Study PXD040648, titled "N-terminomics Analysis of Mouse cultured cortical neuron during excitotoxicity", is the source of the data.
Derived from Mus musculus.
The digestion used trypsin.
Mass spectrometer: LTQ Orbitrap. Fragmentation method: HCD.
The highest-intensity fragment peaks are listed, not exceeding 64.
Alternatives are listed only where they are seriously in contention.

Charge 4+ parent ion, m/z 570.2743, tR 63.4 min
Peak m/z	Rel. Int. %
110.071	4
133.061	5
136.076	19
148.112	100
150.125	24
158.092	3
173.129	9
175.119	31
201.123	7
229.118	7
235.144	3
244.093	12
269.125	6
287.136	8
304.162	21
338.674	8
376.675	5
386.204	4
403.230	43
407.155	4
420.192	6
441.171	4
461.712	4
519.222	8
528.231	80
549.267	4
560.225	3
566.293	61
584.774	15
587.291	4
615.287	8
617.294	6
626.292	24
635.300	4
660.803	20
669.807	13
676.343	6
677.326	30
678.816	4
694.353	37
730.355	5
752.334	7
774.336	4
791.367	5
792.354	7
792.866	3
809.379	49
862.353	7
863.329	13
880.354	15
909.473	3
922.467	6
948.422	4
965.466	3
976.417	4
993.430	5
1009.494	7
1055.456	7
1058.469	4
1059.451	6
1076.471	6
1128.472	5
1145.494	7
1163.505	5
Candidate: [Dimethyl]-FQSSHHSTDITSLDQYVER
Confidence: highly likely
Modifications: dimethylation on the N-terminus | Elemental formula: C98H148N28O35 | Theoretical neutral mass: 2277.0662 Da | Precursor mass error: +0.8 ppm | Share of listed intensity explained: 80% | Residues whose order the peaks leave open: F1-Q2, S3-H5, T8-D9, V17-E18
Assignments:
ion	m/z
a1	148.112
b9²⁺	528.231
y4	566.293
y6	809.379
y3	403.230
y5	694.353
y1	175.119
y5-NH3	677.326
b11-H2O²⁺	626.292
b2	304.162
immonium Y	136.076
b10²⁺	584.774
b12-H2O²⁺	669.807
int DQ	244.093
int SL-CO	173.129
y5-H2O²⁺	338.674
b5	615.287
b2-NH3	287.136
b9-H2O²⁺	519.222
int SL	201.123
y6-NH3	792.354
int DI	229.118
b9	1055.456
y8	1009.494
y7	922.467
b7²⁺	420.192
y5-H2O	676.343
y6-H2O	791.367
b6²⁺	376.675
b12²⁺	678.816
int HSTD	441.171
immonium H	110.071
b8-H2O²⁺	461.712
y3-NH3	386.204
y4-NH3	549.267
a5	587.291
b11²⁺	635.300
int DQY	407.155
y1-NH3	158.092
b14²⁺	792.866